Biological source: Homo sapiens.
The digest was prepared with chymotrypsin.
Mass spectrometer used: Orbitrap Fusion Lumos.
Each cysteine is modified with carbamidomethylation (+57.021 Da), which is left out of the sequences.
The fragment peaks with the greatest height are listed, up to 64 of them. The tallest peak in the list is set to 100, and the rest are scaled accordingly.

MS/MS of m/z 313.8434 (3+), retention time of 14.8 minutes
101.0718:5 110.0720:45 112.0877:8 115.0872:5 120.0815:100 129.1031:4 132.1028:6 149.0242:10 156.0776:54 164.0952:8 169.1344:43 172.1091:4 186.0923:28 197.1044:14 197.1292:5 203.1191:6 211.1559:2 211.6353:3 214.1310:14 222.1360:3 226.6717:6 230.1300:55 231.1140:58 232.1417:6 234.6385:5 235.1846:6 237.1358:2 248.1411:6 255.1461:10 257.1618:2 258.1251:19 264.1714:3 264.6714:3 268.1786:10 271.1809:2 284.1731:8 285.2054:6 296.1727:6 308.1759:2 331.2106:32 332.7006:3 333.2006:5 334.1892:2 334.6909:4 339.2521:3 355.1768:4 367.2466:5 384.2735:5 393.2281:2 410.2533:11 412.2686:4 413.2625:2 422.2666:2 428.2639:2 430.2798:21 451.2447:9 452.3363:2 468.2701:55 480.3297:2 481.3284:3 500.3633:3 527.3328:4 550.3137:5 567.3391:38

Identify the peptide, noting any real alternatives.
{"QFPVGRVH": "99%"}

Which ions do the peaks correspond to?
101.0718 (a1) | 110.0720 (imm(H)) | 112.0877 (imm(R-17)) | 120.0815 (imm(F)) | 156.0776 (y1) | 169.1344 (int PV-28) | 197.1292 (int PV) | 214.1310 (int GR) | 222.1360 (y6^3+) | 234.6385 (y4^2+) | 237.1358 (y2-18) | 248.1411 (a2) | 255.1461 (y2) | 258.1251 (b2-18) | 284.1731 (y5^2+) | 332.7006 (y6^2+) | 334.1892 (b6-18^2+) | 355.1768 (b3-18) | 410.2533 (int PVGR) | 412.2686 (int VGRV) | 451.2447 (y4-17) | 468.2701 (y4) | 550.3137 (y5-17) | 567.3391 (y5)